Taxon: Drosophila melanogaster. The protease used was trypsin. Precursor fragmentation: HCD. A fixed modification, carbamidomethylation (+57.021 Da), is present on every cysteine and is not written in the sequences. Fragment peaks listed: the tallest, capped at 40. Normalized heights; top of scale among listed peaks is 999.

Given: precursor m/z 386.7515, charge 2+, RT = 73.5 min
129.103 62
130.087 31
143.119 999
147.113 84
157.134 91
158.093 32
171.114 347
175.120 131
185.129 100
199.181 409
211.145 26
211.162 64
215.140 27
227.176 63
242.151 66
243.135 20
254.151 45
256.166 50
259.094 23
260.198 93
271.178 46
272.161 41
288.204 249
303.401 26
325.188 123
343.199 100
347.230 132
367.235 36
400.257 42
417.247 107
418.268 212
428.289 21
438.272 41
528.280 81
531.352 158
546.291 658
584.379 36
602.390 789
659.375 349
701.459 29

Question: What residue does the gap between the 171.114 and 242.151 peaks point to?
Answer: Peak-to-peak difference 71.037; matches alanine (A), residue mass 71.037.

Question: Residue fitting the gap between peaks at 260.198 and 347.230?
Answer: The residue mass of serine (S) is 87.032, which matches the gap of 87.032.

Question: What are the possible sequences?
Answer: AVAIASLK (very strong)

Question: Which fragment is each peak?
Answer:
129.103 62 y1-H2O
130.087 31 y1-NH3
143.119 999 a2
147.113 84 y1
157.134 91 int. AI-CO
158.093 32 n/a
171.114 347 b2
175.120 131 n/a
185.129 100 int. AI
199.181 409 n/a
211.145 26 n/a
211.162 64 n/a
215.140 27 n/a
227.176 63 n/a
242.151 66 b3
243.135 20 n/a
254.151 45 int. IAS-H2O
256.166 50 int. AIA
259.094 23 n/a
260.198 93 y2
271.178 46 n/a
272.161 41 int. IAS
288.204 249 n/a
303.401 26 n/a
325.188 123 n/a
343.199 100 int. AIAS
347.230 132 y3
367.235 36 n/a
400.257 42 y4-H2O
417.247 107 n/a
418.268 212 y4
428.289 21 n/a
438.272 41 n/a
528.280 81 n/a
531.352 158 y5
546.291 658 n/a
584.379 36 y6-H2O
602.390 789 y6
659.375 349 n/a
701.459 29 y7

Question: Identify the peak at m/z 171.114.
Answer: m/z 171.114 is labelled b2, which refers to the first 2 residues (AV), charge 1+.

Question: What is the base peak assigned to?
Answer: m/z 143.119 is a2: the first 2 residues (AV), charge 1+, minus CO.

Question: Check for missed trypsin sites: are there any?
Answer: Zero missed sites.